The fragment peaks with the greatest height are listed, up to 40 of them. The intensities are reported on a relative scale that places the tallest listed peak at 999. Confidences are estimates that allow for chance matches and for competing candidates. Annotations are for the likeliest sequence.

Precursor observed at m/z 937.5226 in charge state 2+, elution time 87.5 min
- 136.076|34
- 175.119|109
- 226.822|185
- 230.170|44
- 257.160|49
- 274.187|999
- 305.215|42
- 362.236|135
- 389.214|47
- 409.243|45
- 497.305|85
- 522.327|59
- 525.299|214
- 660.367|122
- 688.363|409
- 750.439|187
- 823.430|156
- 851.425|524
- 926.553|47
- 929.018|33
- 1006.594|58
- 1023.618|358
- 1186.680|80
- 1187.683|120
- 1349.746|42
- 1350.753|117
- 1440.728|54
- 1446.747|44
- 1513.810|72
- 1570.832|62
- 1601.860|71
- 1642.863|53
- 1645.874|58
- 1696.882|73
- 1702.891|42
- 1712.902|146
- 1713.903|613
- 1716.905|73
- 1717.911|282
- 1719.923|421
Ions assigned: y1 +R = 175.12, y2 +V = 274.19, y3 +D = 389.21, y9 = 1023.62, y10 +Y = 1186.68, y11 +Y = 1349.75, b1 +[+304.2071]-G = 362.24, b2 +Y = 525.30, b3 +Y = 688.36, b4 +Y = 851.43, y2-NH3 = 257.16, y9-NH3 = 1006.59, a2 = 497.31, a3 = 660.37, a4 = 823.43, PPTL internal = 409.24, PPTLL internal = 522.33, immonium Y = 136.08, tag ion = 305.22
Hits:
* [+304.2071]-GYYYPPTLLLDVR [firm]
PTMs: a TMTpro tag on the N-terminus | Formula: C84[13C]7H137N17[15N]2O23 | Calculated mass: 1873.0310 Da | Precursor error: -0.2 ppm | Bond coverage: 7 of 12 | Order taken from the database: P5-L10

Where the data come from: Digestion of the proteins employed trypsin. The mass spectrometer was Orbitrap Fusion Lumos.